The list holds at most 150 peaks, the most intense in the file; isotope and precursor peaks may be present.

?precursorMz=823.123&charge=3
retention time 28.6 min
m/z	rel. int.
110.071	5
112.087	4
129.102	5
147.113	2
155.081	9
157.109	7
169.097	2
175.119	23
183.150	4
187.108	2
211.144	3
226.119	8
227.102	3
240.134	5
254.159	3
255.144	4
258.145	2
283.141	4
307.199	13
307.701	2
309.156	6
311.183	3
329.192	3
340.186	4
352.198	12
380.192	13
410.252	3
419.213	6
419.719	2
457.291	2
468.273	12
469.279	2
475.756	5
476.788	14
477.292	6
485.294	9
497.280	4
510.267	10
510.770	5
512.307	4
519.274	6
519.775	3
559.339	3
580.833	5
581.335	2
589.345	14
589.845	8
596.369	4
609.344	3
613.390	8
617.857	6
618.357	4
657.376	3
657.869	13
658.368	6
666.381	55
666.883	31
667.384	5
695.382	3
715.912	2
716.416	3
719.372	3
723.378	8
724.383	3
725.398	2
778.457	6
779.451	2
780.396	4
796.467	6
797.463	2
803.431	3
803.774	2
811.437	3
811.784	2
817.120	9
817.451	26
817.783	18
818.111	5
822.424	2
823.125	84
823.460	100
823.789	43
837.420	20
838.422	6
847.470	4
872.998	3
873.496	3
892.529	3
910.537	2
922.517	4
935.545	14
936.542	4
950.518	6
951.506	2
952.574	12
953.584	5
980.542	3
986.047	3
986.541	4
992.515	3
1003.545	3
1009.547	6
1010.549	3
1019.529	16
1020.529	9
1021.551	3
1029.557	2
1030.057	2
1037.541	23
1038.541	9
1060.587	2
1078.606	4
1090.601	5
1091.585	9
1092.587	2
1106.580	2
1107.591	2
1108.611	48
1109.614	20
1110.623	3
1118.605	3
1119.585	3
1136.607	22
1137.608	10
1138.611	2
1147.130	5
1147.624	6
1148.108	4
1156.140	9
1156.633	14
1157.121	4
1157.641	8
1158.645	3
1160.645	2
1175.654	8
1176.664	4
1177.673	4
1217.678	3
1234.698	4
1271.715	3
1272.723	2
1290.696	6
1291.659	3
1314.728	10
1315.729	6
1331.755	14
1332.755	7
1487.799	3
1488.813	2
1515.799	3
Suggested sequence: RPGVSPEGGLSVPGPGAPLEKPGRR
How sure: 99%
PTMs: none; Explained intensity: 87%; Backbone bonds with an ion: 18 of 24
Ion assignments:
112.087	immonium R-17
155.081	int. PG
157.109	y1-18
169.097	int. AP
175.119	y1
183.150	int. PL-28
187.108	int. VS
211.144	int. PL
226.119	int. PGA
227.102	int. PE
240.134	int. EK-18
254.159	b2
258.145	int. EK
283.141	int. GPGA
307.199	y5^2+
307.701	y5^2+ 13C
309.156	int. PGPG
311.183	b3
340.186	int. PLE
380.192	int. PGPGA
410.252	b4
419.213	b9^2+
419.719	b9^2+ 13C
468.273	y4-17
469.279	y4-17 13C
475.756	b10^2+
476.788	y8^2+
477.292	y8^2+ 13C
485.294	y4
497.280	b5
510.267	b11-18^2+
510.770	b11-18^2+ 13C
512.307	y9^2+
519.274	b11^2+
519.775	b11^2+ 13C
580.833	y11-17^2+
581.335	y11-17^2+ 13C
589.345	y11^2+
589.845	y11^2+ 13C
596.369	y5-17
609.344	y12-17^2+
613.390	y5
617.857	y12^2+
618.357	y12^2+ 13C
657.376	y13-18^2+
657.869	y13-17^2+
658.368	y13-17^2+ 13C
666.381	y13^2+
666.883	y13^2+ 13C
667.384	y13^2+ 13C2
695.382	a7
715.912	y14^2+
716.416	y14^2+ 13C
723.378	b7
724.383	b7 13C
725.398	y6-17
780.396	b8
817.120	precursor-18^3+
817.451	precursor-17^3+
817.783	precursor-17^3+ 13C
818.111	precursor-17^3+ 13C2
823.125	precursor^3+
823.460	precursor^3+ 13C
823.789	precursor^3+ 13C2
837.420	b9
838.422	b9 13C
872.998	y18^2+
873.496	y18^2+ 13C
922.517	a10
935.545	y8-17
936.542	y8-17 13C
950.518	b10
952.574	y8
953.584	y8 13C
986.047	y20^2+
986.541	y20^2+ 13C
1009.547	a11
1010.549	a11 13C
1019.529	b11-18
1020.529	b11-18 13C
1029.557	y21^2+
1030.057	y21^2+ 13C
1037.541	b11
1038.541	b11 13C
1108.611	a12
1109.614	a12 13C
1110.623	a12 13C2
1118.605	b12-18
1119.585	b12-17
1136.607	b12
1137.608	b12 13C
1138.611	b12 13C2
1147.130	b24^2+
1147.624	b24^2+ 13C
1156.140	y24^2+
1156.633	y24^2+ 13C
1160.645	y11-17
1217.678	y12-17
1234.698	y12
1290.696	b14
1314.728	y13-17
1315.729	y13-17 13C
1331.755	y13
1332.755	y13 13C
1487.799	a17
1488.813	a17 13C
1515.799	b17

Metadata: The sample: run type: standard. Fragmentation by HCD. Source: synthetic peptides.